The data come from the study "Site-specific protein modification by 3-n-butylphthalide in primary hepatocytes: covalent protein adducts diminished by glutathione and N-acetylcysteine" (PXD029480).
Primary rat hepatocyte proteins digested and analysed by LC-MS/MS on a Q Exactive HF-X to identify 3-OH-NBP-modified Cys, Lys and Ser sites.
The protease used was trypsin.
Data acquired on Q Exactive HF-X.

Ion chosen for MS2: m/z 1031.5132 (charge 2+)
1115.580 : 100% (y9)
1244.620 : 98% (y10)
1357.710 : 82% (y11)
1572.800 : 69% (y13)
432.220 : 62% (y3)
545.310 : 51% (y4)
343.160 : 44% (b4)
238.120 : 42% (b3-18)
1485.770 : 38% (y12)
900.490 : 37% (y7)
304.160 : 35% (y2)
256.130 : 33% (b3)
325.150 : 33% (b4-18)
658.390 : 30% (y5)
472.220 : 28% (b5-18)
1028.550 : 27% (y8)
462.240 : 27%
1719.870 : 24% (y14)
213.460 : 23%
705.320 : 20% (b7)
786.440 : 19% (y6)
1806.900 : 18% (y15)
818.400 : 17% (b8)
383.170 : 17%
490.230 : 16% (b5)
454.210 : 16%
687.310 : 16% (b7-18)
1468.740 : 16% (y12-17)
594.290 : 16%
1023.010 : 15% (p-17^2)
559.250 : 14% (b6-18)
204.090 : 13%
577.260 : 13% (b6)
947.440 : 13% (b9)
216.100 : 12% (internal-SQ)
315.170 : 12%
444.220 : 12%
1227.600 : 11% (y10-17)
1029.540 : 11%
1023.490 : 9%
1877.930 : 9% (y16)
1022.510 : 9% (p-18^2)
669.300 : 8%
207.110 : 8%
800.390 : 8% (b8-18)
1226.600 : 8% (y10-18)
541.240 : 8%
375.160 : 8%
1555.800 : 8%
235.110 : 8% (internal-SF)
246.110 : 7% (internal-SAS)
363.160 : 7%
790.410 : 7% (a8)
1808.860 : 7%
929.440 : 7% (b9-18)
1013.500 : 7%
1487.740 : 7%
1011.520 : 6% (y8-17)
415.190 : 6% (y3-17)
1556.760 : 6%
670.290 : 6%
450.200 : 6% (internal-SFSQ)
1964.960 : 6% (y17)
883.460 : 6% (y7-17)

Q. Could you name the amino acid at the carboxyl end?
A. Arginine, R.

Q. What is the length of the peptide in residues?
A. 18 amino acid residues.

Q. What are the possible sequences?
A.
* PSASFSQLESQNQLLQER, confident

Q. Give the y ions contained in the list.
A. y2, y3, y4, y5, y6, y7, y8, y9, y10, y11, y12, y13, y14, y15, y16 and y17.

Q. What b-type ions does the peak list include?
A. b3, b4, b5, b6, b7, b8 and b9.